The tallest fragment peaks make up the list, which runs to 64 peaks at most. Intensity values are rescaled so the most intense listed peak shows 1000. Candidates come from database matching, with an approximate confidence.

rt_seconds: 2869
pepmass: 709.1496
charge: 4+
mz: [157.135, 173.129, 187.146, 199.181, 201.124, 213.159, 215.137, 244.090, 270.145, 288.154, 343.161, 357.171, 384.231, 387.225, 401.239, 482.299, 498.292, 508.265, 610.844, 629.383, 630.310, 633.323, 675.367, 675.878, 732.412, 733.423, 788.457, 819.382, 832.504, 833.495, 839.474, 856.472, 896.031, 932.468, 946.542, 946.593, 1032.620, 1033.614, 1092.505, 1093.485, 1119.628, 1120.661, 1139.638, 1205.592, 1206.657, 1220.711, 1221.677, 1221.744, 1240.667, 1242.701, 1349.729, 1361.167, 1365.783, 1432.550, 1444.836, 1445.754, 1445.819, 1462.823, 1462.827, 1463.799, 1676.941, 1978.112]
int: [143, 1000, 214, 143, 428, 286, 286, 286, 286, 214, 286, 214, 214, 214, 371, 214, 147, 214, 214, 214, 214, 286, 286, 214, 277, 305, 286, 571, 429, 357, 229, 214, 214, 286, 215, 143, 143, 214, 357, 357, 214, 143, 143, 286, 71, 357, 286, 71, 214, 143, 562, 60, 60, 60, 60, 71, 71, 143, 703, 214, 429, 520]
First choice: ISSIVDQISTLTLLETSSLVSELKTR (confidence 0.99)
Molecular formula: C123H217N31O44 | Bond coverage: 13 of 25
Peak annotations: a2 (173.129); y12 (1349.729); y18 (1978.112); y7 (832.504); y15 (1676.941); b2 (201.124); b4 (401.239); y6 (733.423); y14^2+ (788.457); IV internal (213.159); b3-18 (270.145); VDQ internal (343.161); y12^2+ (675.367); b3 (288.154); SSIV internal (387.225); b5-18 (482.299); y11^2+ (610.844); b8 (856.472); y10 (1119.628); b12-18 (1240.667); y9 (1032.620); b11-18 (1139.638); y13 (1462.823)

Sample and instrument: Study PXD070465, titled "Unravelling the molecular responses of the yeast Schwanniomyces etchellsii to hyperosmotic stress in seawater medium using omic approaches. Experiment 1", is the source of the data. Experimental condition: organism: Schwanniomyces etchellsii; strain: CECT 11406; material: yeast cells. Proteins were proteolysed with trypsin. MS/MS acquired on TripleTOF 6600+.